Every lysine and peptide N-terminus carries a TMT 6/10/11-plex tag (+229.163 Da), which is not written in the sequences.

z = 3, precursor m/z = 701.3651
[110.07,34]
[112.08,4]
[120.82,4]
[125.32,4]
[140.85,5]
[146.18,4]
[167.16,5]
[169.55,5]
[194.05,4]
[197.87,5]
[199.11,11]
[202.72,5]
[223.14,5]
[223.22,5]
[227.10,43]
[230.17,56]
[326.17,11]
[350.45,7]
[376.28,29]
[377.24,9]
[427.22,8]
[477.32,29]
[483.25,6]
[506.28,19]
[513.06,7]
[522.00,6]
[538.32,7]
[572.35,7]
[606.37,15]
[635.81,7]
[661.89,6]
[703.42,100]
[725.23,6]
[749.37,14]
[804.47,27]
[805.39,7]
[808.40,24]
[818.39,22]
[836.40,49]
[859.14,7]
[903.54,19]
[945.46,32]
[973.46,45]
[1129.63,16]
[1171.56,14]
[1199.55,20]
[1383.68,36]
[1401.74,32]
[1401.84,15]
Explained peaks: 110.07 = imm H; 199.11 = internal TP; 227.10 = internal PE; 230.17 = intact tag; 326.17 = internal PEV; 376.28 = y1; 377.24 = b1; 427.22 = internal PEVT; 477.32 = y2; 506.28 = b2; 606.37 = y3; 703.42 = y4; 749.37 = b5; 804.47 = y5; 808.40 = a6; 818.39 = b6-H2O; 836.40 = b6; 903.54 = y6; 945.46 = a7; 973.46 = b7; 1129.63 = y8; 1171.56 = a9; 1199.55 = b9
Interpretation: FEAN(+0.98)GSHPEVTPETK, probability 95%
Modifications: deamidation on N4; Calculated mass: 2101.0733 Da; Precursor mass error: +0.1 ppm; Matched intensity: 75%; Bonds covered: 11 of 14; Neutral mass: 2101.073 Da; Order taken from the database: A3-G5, P8-E9

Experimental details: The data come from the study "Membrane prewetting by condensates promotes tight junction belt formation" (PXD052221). The material is from Canis lupus familiaris. Conditions of this sample: strain: MDCK-II. Peptides were generated by digestion with trypsin. For these measurements the instrument was Orbitrap Fusion Lumos.